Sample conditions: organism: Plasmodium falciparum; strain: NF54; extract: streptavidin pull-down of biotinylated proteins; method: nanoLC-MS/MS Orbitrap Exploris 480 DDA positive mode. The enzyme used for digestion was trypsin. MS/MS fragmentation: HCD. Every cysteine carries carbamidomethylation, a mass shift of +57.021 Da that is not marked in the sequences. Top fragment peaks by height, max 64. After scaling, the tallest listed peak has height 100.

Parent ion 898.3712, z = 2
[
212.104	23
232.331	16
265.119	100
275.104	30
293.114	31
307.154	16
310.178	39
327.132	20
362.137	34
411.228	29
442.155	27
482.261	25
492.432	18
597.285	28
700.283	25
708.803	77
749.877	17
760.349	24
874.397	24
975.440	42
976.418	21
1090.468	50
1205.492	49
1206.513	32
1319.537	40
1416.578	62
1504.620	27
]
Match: EYSPNDDTNYDATYK
Chance of being right: 99%
Calculated mass: 1794.7221 Da
Explained intensity: 84%
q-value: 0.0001
Peaks accounted for: PN internal = 212.10; a(2) = 265.12; b(2)-18 = 275.10; b(2) = 293.11; y(2) = 310.18; PND internal = 327.13; b(3)-18 = 362.14; y(3) = 411.23; PNDD internal = 442.16; y(4) = 482.26; y(5) = 597.29; y(12)-17^2+ = 700.28; y(12)^2+ = 708.80; y(6) = 760.35; y(7) = 874.40; y(8) = 975.44; y(9) = 1090.47; y(10) = 1205.49; y(11) = 1319.54; y(12) = 1416.58